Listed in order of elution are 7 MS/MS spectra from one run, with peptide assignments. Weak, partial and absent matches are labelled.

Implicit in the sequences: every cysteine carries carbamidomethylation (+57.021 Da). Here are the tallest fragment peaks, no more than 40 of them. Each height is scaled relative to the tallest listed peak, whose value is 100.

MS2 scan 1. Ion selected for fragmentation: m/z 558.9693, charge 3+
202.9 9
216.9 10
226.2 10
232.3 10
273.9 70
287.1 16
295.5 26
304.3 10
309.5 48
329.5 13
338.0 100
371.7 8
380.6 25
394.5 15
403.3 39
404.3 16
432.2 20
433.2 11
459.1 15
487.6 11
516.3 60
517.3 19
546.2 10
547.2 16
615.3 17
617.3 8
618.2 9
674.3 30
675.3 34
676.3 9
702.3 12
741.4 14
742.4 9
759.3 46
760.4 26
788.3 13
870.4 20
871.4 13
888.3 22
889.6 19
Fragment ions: 516.3 y4; 759.3 y7; 403.3 b8^2; 675.3 b7-NH3; 674.3 b7-H2O; 760.4 y7 iso1; 432.2 b4-H2O; 870.4 y8; 517.3 y4 iso1; 615.3 y5; 287.1 y2-NH3; 547.2 b5-NH3 or y11-H2O^2; 741.4 y7-H2O; 871.4 y8 iso1; 702.3 y6; 546.2 b5-H2O; 618.2 b6-NH3; 676.3 b7-NH3 iso1; 617.3 b6-H2O
Likeliest peptide: QIAHNAGLE[-18.0106]GSVIVER
P(correct): 0.35
Also possible: none

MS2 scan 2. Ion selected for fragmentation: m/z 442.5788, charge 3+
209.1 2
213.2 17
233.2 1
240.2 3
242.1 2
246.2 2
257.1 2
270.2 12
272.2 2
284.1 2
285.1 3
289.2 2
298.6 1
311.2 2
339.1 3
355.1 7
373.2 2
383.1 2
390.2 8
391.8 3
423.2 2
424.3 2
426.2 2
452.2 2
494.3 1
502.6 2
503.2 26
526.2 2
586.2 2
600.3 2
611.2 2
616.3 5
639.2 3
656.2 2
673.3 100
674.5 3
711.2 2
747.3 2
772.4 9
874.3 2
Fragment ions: 339.1 b4; 240.2 b3; 311.2 a4; 289.2 y3; 711.2 y7; 874.3 y8; 426.2 y4
Likeliest peptide: PAAVIYDAVHAAK
P(correct): 0.90
Also possible: none
Elemental formula: C61H96N16O17 | Precursor error: +0.5 ppm | Explained intensity: 7% | Bond coverage: 6 of 12 | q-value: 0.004

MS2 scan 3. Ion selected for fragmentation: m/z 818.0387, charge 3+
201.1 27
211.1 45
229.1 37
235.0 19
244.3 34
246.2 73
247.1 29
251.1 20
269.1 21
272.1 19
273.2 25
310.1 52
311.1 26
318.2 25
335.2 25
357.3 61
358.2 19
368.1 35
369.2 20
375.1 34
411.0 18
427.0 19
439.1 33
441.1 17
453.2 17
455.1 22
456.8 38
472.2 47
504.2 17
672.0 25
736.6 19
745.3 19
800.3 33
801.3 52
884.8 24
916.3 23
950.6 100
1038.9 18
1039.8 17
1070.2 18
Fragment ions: 246.2 b2; 472.2 y4 or b4; 229.1 b2-NH3; 375.1 b3; 672.0 y12^2; 335.2 y3; 318.2 y3-NH3 or y5^2; 884.8 y15^2; 455.1 b4-NH3 or y4-NH3; 745.3 y13^2; 1038.9 y18^2
Likeliest peptide: MNEPLVFMFSGQGSQYYHMGK isolated at M+1
P(correct): 0.90
Also possible: none
Elemental formula: C110H159N27O31S3 | Explained intensity: 29% | Bond coverage: 6 of 20 | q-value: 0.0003

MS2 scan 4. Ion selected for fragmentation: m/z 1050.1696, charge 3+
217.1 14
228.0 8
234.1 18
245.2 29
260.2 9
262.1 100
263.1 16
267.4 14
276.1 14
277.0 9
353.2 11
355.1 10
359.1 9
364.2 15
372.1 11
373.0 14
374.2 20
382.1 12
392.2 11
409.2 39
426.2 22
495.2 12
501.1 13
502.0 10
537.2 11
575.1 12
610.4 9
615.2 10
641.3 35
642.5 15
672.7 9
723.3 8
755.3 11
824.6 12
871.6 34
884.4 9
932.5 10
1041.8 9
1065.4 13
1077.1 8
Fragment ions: 262.1 b2; 409.2 b3; 641.3 y6; 245.2 b2-NH3; 374.2 y3; 234.1 a2; 824.6 y15^2; 755.3 y7; 392.2 b3-NH3; 537.2 b4; 884.4 y8; 260.2 y2
Likeliest peptide: FNFQPM[+15.9949]NTDEFINAVHDLNENPGINIK isolated at M+1
P(correct): 0.85
Also possible: none
Elemental formula: C139H207N37O45S | Explained intensity: 46% | Bond coverage: 9 of 26 | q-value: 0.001

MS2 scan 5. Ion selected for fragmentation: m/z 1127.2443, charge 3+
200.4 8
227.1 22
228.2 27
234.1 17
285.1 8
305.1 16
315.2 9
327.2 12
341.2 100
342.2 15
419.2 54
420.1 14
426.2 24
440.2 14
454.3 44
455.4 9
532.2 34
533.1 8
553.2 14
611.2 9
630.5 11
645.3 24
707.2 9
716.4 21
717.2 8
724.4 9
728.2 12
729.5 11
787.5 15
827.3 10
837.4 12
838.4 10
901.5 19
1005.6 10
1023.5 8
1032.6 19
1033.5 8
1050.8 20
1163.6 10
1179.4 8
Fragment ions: 341.2 b3; 419.2 y4; 454.3 b4; 532.2 y5; 645.3 y6; 426.2 a4; 227.1 b2; 716.4 y7; 1032.6 y10; 901.5 y9; 234.1 y2; 305.1 y3; 787.5 y8; 553.2 b5; 420.1 y4 iso1; 837.4 b8; 1005.6 b9-H2O; 1163.6 y11; 724.4 b7; 455.4 b4 iso1; 533.1 y5 iso1; 717.2 y7 iso1; 1033.5 y10 iso1; 1023.5 b9
Likeliest peptide: IINIVGNLWKEPGANM[+15.9949]FTNSMMNAALINASK isolated at M+1
P(correct): 0.75
Also possible: IINIVGNLWKEPGANMFTNSM[+15.9949]MNAALINASK isolated at M+1 (0.20)

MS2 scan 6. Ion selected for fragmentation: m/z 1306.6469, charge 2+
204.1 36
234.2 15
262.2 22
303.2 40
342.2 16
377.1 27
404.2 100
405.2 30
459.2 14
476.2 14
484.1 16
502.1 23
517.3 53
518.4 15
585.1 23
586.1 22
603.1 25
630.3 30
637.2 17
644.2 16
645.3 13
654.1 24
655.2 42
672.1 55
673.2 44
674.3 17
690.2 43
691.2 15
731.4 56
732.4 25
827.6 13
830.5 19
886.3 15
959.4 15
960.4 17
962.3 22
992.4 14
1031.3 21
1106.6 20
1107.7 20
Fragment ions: 404.2 y4; 731.4 y7; 672.1 b8-H2O; 517.3 y5; 690.2 b8; 303.2 y3; 204.1 y2; 630.3 y6; 405.2 y4 iso1; 603.1 b7; 732.4 y7 iso1; 502.1 b6; 585.1 b7-H2O; 1031.3 b11; 1106.6 y10; 830.5 y8; 484.1 b6-H2O; 691.2 b8 iso1; 959.4 y9; 518.4 y5 iso1
Likeliest peptide: AN[+0.9840]GGSNTSPEDFLSQFEVTLLTVGK
P(correct): 0.85
Also possible: ANGGSN[+0.9840]TSPEDFLSQFEVTLLTVGK (0.10)
Elemental formula: C114H178N28O42 | Precursor error: +5.3 ppm | Explained intensity: 62% | Bond coverage: 13 of 24 | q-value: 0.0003

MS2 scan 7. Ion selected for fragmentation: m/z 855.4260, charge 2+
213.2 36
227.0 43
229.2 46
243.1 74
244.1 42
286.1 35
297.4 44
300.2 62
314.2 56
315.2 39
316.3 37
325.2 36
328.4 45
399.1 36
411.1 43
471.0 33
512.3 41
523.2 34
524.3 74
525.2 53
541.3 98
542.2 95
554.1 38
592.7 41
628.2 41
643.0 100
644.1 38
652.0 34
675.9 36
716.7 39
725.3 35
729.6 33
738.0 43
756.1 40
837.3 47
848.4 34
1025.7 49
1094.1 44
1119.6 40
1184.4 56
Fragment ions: 524.3 y4; 300.2 a3; 229.2 a2; 328.4 b3; 399.1 b4
Likeliest peptide: KQAAEDAVEDQYTLK isolated at M+1
P(correct): 0.60
Also possible: none

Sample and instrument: The biological source of the sample is Bacillus subtilis subsp. subtilis NCIB 3610 = ATCC 6051 = DSM 10. Experimental condition: strain: NCIB 3610; material: pellicle biofilm cells; time: 28 h. Enzymatic digestion was performed using trypsin. Fragmented using HCD. Fragment masses are of low resolution, good to about 0.5 m/z.